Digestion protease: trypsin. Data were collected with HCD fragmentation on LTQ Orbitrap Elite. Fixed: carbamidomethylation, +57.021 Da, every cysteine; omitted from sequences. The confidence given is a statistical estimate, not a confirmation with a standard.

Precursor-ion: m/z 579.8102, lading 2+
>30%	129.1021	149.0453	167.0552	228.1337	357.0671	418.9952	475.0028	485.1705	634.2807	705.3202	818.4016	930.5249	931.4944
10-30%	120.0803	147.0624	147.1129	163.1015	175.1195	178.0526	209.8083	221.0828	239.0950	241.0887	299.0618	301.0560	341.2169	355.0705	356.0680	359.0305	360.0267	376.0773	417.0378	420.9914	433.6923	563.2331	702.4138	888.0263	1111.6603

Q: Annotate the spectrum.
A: 175.1195 y1 | 228.1337 b2 | 341.2169 b3 | 563.2331 y5 | 634.2807 y6 | 705.3202 y7 | 818.4016 y8 | 931.4944 y9

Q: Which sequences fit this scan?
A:
1. LNILAAGDSER 0.99

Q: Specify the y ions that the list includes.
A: y1, y5, y6, y7, y8 and y9.

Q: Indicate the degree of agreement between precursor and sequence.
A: Calc. m/z 579.8093, error +1.5 ppm.